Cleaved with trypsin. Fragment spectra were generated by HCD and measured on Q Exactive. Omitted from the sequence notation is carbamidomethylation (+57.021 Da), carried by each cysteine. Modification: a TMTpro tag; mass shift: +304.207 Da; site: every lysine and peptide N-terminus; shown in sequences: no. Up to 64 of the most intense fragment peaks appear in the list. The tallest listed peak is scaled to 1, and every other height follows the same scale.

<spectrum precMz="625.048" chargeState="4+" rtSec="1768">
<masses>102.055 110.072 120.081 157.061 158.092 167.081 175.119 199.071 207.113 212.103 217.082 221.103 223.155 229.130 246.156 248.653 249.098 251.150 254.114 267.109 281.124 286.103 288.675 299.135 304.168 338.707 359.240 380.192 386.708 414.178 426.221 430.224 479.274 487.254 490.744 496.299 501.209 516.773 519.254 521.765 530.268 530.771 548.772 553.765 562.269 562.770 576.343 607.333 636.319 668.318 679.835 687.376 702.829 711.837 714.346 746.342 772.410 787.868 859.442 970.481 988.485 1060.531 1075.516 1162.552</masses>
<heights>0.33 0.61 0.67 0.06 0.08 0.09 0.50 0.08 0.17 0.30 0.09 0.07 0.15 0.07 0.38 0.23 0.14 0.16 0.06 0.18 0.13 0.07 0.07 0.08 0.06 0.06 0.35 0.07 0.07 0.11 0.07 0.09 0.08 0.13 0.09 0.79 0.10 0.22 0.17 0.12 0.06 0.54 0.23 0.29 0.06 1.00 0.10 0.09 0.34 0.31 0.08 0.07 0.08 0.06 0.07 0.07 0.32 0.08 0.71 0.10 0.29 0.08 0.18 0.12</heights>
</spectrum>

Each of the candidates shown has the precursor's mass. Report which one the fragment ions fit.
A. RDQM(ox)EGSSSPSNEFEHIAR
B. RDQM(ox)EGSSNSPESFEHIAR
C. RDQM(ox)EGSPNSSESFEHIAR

Option C: RDQM(ox)EGSPNSSESFEHIAR. Tally of matched b and y ions: 13 for A, 16 for B and 20 for C.

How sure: 0.99
Annotation:
175.12	y1
246.16	y2
359.24	y3
496.30	y4
248.65	y4(2+)
772.41	y6
386.71	y6(2+)
859.44	y7
430.22	y7(2+)
988.49	y8
1075.52	y9
1162.55	y10
576.34	b2
288.68	b2(2+)
426.22	b4(2+)
490.74	b5(2+)
519.25	b6(2+)
562.77	b7(2+)
668.32	b9(2+)
711.84	b10(2+)
158.09	y1-17
229.13	y2-17
479.27	y4-17
607.33	y5-18
304.17	y5-18(2+)
970.48	y8-18
687.38	b3-17
1060.53	b7-64
553.77	b7-18(2+)
702.83	b10-18(2+)
746.34	b11-18(2+)
199.07	SE-18 internal
212.10	PN internal
217.08	SE internal
223.16	HI-28 internal
249.10	EH-18 internal
251.15	HI internal
267.11	EH internal
281.12	SPN-18 internal
299.14	SPN internal
380.19	EHI internal
414.18	FEH internal
501.21	SFEH internal
102.06	immonium E
110.07	immonium H
120.08	immonium F